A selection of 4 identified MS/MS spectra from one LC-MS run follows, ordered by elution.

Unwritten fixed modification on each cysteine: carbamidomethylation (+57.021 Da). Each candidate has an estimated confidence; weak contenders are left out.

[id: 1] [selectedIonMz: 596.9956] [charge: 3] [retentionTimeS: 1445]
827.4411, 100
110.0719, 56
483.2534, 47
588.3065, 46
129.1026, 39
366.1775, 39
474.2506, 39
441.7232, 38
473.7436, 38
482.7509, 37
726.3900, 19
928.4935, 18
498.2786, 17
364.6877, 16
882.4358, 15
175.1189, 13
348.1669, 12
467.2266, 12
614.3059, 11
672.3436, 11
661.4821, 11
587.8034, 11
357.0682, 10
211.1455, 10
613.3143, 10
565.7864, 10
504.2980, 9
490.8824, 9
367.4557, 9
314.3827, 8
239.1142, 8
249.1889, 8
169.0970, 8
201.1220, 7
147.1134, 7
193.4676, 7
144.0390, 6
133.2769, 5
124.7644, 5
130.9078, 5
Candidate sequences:
1. (+43.01)-RQLRDLHTLDSHVR, strong
Modified residues: carbamylation on the N-terminus; Bond coverage: 5 of 13; Species: Homo sapiens
Peaks accounted for: 110.07 immonium H | 175.12 y1 | 366.18 int. DLH | 467.23 int. DLHT | 473.74 y8-H2O^2+ | 482.75 y8^2+ | 498.28 y4 | 587.80 y10-H2O^2+ | 726.39 y6 | 827.44 y7

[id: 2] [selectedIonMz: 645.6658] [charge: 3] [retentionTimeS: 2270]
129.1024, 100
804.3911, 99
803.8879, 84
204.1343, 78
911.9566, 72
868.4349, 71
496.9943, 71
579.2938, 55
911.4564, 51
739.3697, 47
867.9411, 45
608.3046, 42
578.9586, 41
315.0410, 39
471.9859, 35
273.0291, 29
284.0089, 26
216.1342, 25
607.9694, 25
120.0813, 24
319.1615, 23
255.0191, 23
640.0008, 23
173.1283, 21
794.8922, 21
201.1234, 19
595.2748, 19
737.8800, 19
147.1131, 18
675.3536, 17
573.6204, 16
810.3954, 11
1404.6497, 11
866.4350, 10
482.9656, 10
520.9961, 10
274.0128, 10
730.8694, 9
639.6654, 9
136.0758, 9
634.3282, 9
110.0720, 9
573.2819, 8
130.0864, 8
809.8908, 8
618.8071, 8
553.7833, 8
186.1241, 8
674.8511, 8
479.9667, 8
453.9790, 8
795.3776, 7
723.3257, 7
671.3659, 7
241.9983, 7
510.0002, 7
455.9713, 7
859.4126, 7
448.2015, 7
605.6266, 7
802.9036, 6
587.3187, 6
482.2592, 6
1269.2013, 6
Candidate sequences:
1. ISKEEILESSKDKEDGK, strong
Modified residues: none; Bond coverage: 9 of 16; Species: Homo sapiens
Peaks accounted for: 129.10 y1-H2O | 130.09 y1-NH3 | 147.11 y1 | 173.13 a2 | 186.12 y2-H2O | 201.12 b2 | 204.13 y2 | 319.16 y3 | 448.20 y4 | 607.97 y16^3+ | 608.30 y16^3+ isotope | 639.67 parent-H2O^3+ | 674.85 y12^2+ | 739.37 y13^2+ | 794.89 y14-H2O^2+ | 795.38 y14-NH3^2+ | 803.89 y14^2+ | 804.39 y14^2+ isotope | 866.44 b15^2+ | 867.94 y15^2+ | 868.43 y15^2+ isotope | 911.46 y16^2+ | 911.96 y16^2+ isotope

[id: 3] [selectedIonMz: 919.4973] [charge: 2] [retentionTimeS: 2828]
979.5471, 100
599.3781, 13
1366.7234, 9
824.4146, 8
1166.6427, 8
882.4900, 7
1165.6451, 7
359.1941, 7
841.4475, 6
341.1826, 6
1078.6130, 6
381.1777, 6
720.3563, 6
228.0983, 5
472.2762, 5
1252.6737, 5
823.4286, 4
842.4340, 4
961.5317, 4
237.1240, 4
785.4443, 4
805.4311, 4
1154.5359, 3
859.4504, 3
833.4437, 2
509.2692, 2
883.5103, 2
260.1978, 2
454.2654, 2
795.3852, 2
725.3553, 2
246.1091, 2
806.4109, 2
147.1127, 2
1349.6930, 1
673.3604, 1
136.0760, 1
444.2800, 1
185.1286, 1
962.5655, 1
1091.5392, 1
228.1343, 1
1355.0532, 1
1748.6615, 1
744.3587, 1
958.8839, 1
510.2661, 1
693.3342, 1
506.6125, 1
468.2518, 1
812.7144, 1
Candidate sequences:
1. GSTLLNSSVPPGEPLEIK, very strong
Modified residues: none; Bond coverage: 12 of 17; Species: Homo sapiens
Peaks accounted for: 147.11 y1 | 228.10 b3-H2O | 228.13 int. LN | 246.11 b3 | 260.20 y2 | 341.18 b4-H2O | 359.19 b4 | 381.18 int. PPGE | 444.28 a5 | 454.27 b5-H2O | 472.28 b5 | 599.38 y5 | 673.36 b7 | 785.44 y7 | 841.45 b9-H2O | 842.43 b9-NH3 | 859.45 b9 | 882.49 y8 | 961.53 y9-H2O | 979.55 y9 | 1078.61 y10 | 1165.65 y11 | 1166.64 y11 isotope | 1252.67 y12 | 1349.69 y13-NH3 | 1366.72 y13

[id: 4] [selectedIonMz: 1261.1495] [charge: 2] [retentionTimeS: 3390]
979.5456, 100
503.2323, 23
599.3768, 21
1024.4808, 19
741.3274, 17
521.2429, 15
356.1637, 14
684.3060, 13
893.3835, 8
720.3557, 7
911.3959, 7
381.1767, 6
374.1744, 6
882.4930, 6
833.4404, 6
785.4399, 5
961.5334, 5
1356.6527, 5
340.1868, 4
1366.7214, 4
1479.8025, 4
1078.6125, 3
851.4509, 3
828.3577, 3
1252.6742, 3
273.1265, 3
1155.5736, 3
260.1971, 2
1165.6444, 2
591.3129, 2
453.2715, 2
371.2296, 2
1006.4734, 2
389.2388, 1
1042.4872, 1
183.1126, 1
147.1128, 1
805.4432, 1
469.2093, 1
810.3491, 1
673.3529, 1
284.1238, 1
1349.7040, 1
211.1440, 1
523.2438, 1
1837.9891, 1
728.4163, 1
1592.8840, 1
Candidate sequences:
1. (+42.01)-MVTFYGSTLLNSSVPPGEPLEIK, very strong
Modified residues: acetylation on the N-terminus; Bond coverage: 20 of 22; Species: Homo sapiens
Peaks accounted for: 147.11 y1 | 211.14 int. PL | 260.20 y2 | 273.13 b2 | 284.12 int. PGE | 340.19 int. EPL | 356.16 b3-H2O | 371.23 y3-H2O | 374.17 b3 | 381.18 int. PPGE | 389.24 y3 | 453.27 int. PLEI | 469.21 int. TFYG | 503.23 b4-H2O | 521.24 b4 | 591.31 int. PPGEPL | 599.38 y5 | 684.31 b5 | 728.42 y6 | 741.33 b6 | 785.44 y7 | 810.35 b7-H2O | 828.36 b7 | 882.49 y8 | 911.40 b8-H2O | 961.53 y9-H2O | 979.55 y9 | 1024.48 b9-H2O | 1042.49 b9 | 1078.61 y10 | 1155.57 b10 | 1165.64 y11 | 1252.67 y12 | 1349.70 y13-NH3 | 1356.65 b12 | 1366.72 y13 | 1479.80 y14 | 1592.88 y15 | 1837.99 y18

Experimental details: Species sampled: Homo sapiens. The technique used to fragment the peptides was HCD.